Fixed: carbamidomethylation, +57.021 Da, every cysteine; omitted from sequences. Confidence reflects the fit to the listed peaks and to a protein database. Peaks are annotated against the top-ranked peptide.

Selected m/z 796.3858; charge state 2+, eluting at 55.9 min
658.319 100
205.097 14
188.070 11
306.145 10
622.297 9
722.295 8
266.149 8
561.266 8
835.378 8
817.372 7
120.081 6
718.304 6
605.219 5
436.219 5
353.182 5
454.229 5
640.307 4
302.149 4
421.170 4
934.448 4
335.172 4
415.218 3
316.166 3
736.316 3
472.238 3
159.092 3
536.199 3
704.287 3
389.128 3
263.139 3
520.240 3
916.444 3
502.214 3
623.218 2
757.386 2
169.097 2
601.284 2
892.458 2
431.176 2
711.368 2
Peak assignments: 205.097 -> y1 | 306.145 -> y2 | 561.266 -> y5 | 658.319 -> y6 | 757.386 -> y7 | 520.240 -> b5 | 722.295 -> b7 | 835.378 -> b8 | 934.448 -> b9 | 640.307 -> y6-H2O | 169.097 -> b2-H2O | 316.166 -> b3-H2O | 704.287 -> b7-H2O | 817.372 -> b8-H2O | 916.444 -> b9-H2O | 266.149 -> PPA internal | 353.182 -> PPAS internal | 389.128 -> ADSD internal | 415.218 -> SDIV internal | 421.170 -> SFAD internal | 431.176 -> DSDI internal | 454.229 -> PPAST internal | 120.081 -> Imm-F | 159.092 -> Imm-W
Matches:
1) VSFADSDIVPPASTW [99%]
Modifications: none
Monoisotopic mass: 1590.7566 Da
Share of listed intensity explained: 77%
Bond coverage: 7 of 14
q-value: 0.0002
From protein: Elongation factor 1-gamma (EEF1G, P26641)
Protein positions: 99-113
Residues the ladder does not order: V1-D5, S6-D7, P11-S13

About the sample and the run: Origin (species): Homo sapiens. Enzyme used for proteolysis: chymotrypsin. The peptide ions were fragmented by HCD; the mass spectrometer was Q Exactive.